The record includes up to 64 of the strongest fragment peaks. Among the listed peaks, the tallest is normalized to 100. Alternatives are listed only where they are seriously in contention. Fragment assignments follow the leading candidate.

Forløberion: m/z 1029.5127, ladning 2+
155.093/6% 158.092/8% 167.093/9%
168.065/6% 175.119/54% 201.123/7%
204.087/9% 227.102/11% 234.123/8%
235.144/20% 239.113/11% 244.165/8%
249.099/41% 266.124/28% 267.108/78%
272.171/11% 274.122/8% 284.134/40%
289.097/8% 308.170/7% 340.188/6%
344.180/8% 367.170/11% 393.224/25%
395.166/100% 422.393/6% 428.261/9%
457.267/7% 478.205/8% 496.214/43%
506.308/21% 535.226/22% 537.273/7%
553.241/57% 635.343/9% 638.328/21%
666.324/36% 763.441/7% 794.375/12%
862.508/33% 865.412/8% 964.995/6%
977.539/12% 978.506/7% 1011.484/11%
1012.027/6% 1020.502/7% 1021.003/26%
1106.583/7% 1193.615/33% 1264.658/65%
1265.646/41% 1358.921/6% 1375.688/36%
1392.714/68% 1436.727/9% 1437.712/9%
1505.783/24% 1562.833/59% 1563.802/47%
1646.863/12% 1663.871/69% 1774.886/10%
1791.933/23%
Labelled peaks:
175.119  y(1)+
393.224  y(3)+
506.308  y(4)+
635.343  y(5)+
763.441  y(6)+
862.508  y(7)+
977.539  y(8)+
1106.583  y(9)+
1193.615  y(10)+
1264.658  y(11)+
1392.714  y(12)+
1505.783  y(13)+
1562.833  y(14)+
1663.871  y(15)+
1791.933  y(16)+
964.995  y(17)++
267.108  b(2)+
395.166  b(3)+
496.214  b(4)+
553.241  b(5)+
666.324  b(6)+
794.375  b(7)+
865.412  b(8)+
158.092  y(1)-NH3+
1375.688  y(12)-NH3+
1646.863  y(15)-NH3+
1774.886  y(16)-NH3+
249.099  b(2)-H2O+
478.205  b(4)-H2O+
535.226  b(5)-H2O+
239.113  a(2)+
367.170  a(3)+
638.328  a(6)+
1020.502  precursor-H2O++
1021.003  precursor-NH3++
266.124  internal-HQ
Sequences that fit: {"(ac)-SHQTGIQASEDVKEIFAR": "near certain"}
Calculated monoisotopic mass: 2057.0178 Da; Precursor error: -3.4 ppm; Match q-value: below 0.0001; Taxon: Homo sapiens; Order not fixed by the main ion series: F16-A17

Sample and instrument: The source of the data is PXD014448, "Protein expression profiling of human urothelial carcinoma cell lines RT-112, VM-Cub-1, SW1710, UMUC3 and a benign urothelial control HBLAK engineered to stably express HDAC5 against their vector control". Sampled organism(s): Homo sapiens. Recorded for this sample: strain: UM-UC-3; material: cultured cells; genotype: HDAC5 overexpression (lentiviral); health: urothelial carcinoma; medium: DMEM GlutaMAX with 10% fetal calf serum. The proteins had been digested by trypsin. Fragmentation: HCD; instrument: Q Exactive.